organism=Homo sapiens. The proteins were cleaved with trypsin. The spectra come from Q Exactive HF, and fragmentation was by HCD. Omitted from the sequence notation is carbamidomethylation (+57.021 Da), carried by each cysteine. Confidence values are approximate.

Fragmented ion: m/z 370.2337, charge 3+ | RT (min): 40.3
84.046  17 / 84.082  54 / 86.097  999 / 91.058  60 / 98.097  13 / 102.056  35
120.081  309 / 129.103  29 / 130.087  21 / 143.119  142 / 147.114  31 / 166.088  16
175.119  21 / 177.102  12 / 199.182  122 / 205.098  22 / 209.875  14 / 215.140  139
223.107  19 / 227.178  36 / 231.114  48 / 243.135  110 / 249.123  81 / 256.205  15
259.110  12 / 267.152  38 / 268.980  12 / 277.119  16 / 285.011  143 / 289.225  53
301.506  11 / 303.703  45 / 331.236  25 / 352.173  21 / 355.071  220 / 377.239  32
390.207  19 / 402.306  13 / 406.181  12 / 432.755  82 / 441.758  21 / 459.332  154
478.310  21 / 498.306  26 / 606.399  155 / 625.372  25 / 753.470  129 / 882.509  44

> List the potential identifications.
1. ILEFFGLK[+14.0157]K, good, 90%

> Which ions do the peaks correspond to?
y1 at 147.114, y2 at 289.225, y3 at 402.306, y4 at 459.332, y5 at 606.399, y5^2 at 303.703, y6 at 753.470, y6^2 at 377.239, y7 at 882.509, y7^2 at 441.758, y8^2 at 498.306, b2 at 227.178, y1-H2O at 129.103, y1-NH3 at 130.087, y7-H2O^2 at 432.755, a2 at 199.182, int(FG-CO) at 177.102, int(FG) at 205.098, int(LE-CO) at 215.140, int(LE) at 243.135, int(EF-CO) at 249.123, int(LK[+14.0157]) at 256.205, int(EF-H2O) at 259.110, int(EF) at 277.119, int(LEF) at 390.207, immonium E-H2O at 84.046, immonium K-NH3 at 84.082, immonium L/I at 86.097, immonium E at 102.056, immonium F at 120.081

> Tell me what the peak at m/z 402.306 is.
For m/z 402.306, the assignment is y3: the last 3 residues (LKK), charge 1+.

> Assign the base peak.
What appears at m/z 86.097 is immonium L/I, namely the immonium ion of leucine or isoleucine.

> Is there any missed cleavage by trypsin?
No missed cleavages.